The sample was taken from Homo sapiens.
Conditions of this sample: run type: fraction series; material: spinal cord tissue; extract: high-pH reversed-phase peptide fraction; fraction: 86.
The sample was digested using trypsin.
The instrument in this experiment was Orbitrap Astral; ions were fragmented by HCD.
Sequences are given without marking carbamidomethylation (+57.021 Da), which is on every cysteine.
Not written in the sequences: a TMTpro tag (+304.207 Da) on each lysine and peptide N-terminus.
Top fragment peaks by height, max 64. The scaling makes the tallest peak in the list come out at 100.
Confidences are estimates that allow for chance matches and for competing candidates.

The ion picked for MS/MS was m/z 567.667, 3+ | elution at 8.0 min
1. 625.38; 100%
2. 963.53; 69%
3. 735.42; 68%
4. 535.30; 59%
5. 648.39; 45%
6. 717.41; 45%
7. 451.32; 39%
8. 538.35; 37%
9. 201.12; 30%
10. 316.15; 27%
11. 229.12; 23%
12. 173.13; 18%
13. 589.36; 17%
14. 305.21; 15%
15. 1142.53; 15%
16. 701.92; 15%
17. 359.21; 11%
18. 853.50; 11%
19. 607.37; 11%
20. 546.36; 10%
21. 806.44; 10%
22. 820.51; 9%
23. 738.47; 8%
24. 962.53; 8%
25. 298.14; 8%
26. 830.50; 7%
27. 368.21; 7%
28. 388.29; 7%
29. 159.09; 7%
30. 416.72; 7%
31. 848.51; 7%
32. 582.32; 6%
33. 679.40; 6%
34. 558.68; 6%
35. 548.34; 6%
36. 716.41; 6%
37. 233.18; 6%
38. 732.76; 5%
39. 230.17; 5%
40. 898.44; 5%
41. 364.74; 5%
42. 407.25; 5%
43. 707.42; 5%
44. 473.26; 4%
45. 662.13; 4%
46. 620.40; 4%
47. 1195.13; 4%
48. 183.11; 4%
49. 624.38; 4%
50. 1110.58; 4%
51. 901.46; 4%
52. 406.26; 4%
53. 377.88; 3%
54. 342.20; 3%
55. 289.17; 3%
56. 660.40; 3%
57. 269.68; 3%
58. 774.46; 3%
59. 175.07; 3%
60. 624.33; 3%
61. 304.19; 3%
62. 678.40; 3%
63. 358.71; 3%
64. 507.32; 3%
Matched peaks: 451.32 y1, 538.35 y2, 269.68 y2(2+), 625.38 y3, 738.47 y4, 853.50 y5, 406.26 b1, 535.30 b2, 648.39 b3, 735.42 b4, 848.51 b5, 963.53 b6, 607.37 y3-H2O, 304.19 y3-H2O(2+), 717.41 b4-H2O, 830.50 b5-H2O, 507.32 a2, 620.40 a3, 707.42 a4, 820.51 a5, 173.13 LS-CO internal, 175.07 SS internal, 183.11 LS-H2O internal, 201.12 LS internal, 229.12 ID internal, 298.14 SID-H2O internal, 316.15 SID internal, 342.20 IDI internal, 305.21 intact tag
Sequence: TELSIDISSK, 99%
Modifications: only the fixed ones | Chemical formula: C62[13C]14H131N13[15N]4O25 | Share of listed intensity explained: 75% | Backbone bonds with an ion: 9 of 9 | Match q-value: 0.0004 | Protein match: Septin-9 (SEPTIN9, Q9UHD8) | Protein positions: 108-117 | Taxon: Homo sapiens